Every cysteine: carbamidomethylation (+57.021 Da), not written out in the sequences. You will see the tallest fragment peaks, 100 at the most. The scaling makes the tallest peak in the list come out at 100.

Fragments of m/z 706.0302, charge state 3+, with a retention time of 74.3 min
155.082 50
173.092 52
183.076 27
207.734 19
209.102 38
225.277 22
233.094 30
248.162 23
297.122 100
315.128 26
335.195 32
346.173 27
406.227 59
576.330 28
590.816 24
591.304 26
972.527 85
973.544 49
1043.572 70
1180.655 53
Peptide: EANYTMLLHAGPEIAVASTK
Confidence: tentative
Next best: EANYTMILHAGPEIAVASTK (tentative)
The sequence fits with Ile and with Leu.
Assigned peaks under the best match:
155.082	internal GP
173.092	a2
183.076	b2-H2O
209.102	internal HA
233.094	internal TM
248.162	y2
297.122	b3-H2O
315.128	b3
335.195	y3
406.227	y4
576.330	y6
590.816	y12++
972.527	y10
1043.572	y11
1180.655	y12

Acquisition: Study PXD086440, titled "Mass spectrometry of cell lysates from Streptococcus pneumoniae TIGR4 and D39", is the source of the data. The study covers Streptococcus pneumoniae TIGR4 and Streptococcus pneumoniae D39. Sample details: strain: D39; genotype: wild type; material: cell lysate; extract: size-exclusion fractions 4-5, >10 kDa, SDS-PAGE band. Digestion: trypsin. The mass spectrometer used for acquisition was Q Exactive HF.